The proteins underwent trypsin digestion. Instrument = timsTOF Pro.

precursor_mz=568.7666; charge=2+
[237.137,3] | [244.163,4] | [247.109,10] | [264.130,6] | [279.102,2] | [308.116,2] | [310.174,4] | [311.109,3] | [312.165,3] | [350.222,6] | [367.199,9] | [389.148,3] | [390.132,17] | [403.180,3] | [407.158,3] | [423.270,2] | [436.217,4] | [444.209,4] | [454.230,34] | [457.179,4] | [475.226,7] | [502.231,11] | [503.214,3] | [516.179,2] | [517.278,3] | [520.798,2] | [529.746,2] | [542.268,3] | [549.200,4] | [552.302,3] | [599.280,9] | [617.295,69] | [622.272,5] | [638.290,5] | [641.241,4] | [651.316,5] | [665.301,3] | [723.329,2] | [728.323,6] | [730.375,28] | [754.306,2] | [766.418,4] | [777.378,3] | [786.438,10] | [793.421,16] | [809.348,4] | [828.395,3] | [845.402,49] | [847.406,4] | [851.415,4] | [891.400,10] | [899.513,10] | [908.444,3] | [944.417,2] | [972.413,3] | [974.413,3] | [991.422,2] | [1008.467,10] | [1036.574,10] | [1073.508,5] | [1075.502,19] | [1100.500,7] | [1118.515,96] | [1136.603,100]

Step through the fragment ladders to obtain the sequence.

The precursor at m/z 568.7666, charge 2+, has a neutral mass of 1135.519 Da.

Reading from the C-terminal end, the y series starts at water plus a proton (19.018):
y2 310.174: +291.156 = a gap consistent with K + Y
y3 367.199: +57.025 = G
y4 454.230: +87.031 = S
y5 617.295: +163.065 = Y
y6 730.375: +113.080 = L/I
y7 845.402: +115.027 = D
y8 1008.467: +163.065 = Y
Delta mass, final y ion to intact peptide (MH+): 128.06 = Q

Partial sequence: QYDLYSG<gap 291.156>. Read L as L or I.

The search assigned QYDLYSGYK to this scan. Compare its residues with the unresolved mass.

291.156 Da is YK, whose residues add up to 291.158.
Calculated mass 1135.519 Da; observed 1135.519 Da.

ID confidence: very strong, 99%
Fragment assignments: 617.295 y5, 845.402 y7, 454.230 y4, 730.375 y6, 390.132 b3-NH3, 502.231 b4-H2O, 1008.467 y8, 367.199 y3, 599.280 y5-H2O, 264.130 a2, 809.348 b7-H2O, 310.174 y2, 436.217 y4-H2O, 503.214 b4-NH3, 972.413 b8-H2O, 389.148 b3-H2O, 407.158 b3, 665.301 b5-H2O, 991.422 y8-NH3